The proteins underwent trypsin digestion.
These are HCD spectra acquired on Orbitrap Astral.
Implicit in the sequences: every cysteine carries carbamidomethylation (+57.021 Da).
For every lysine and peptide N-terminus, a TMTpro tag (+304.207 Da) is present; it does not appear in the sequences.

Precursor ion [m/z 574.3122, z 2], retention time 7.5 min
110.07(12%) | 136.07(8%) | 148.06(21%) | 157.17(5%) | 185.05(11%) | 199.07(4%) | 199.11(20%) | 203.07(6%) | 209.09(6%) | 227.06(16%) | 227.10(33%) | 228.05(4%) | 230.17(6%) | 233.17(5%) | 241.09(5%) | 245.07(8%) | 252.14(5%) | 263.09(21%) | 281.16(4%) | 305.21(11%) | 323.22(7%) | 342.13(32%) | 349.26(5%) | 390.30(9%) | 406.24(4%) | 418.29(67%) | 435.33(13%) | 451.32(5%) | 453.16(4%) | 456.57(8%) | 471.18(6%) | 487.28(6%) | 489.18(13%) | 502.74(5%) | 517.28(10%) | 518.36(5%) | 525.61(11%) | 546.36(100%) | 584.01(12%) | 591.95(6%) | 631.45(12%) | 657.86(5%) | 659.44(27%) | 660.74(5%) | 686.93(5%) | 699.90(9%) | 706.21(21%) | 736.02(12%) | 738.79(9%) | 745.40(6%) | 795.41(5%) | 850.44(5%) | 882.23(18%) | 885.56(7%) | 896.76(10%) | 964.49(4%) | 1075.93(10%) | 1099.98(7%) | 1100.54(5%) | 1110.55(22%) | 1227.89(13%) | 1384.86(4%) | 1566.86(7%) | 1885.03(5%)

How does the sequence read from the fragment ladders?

The uncharged mass of the precursor at m/z 574.3122 (2+) is 1146.610 Da.

Start at 19.018 (water plus a proton) and follow the y series from the C-terminus:
y1 148.06: +129.04 = E
y2 263.09: +115.03 = D
y4 489.18: +226.09 = a gap consistent with E + P
Spacing between the final y ion and MH+: 658.44 = unidentified residues

The b series goes from the N-terminus, and its starting value is a proton (1.007):
b1 418.29: +417.28 = L/I with the terminal +304.21
b2 546.36: +128.07 = Q
b3 659.44: +113.08 = L/I

Result: LQL{226.09}DE, incomplete where a mass is shown. Read L as L or I.

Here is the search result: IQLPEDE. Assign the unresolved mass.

226.09 = PE (calculated 226.095)
Whole peptide: calculated 1146.609 Da, measured 1146.610.

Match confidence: near certain
Fragment assignments: {"b2": 546.36, "b1": 418.29, "int PED": 342.13, "b3": 659.44, "y2": 263.09, "y1": 148.06, "y4": 489.18, "a3": 631.45, "cleaved tag": 305.21, "a1": 390.30, "y2-H2O": 245.07, "y4-H2O": 471.18, "a2": 518.36}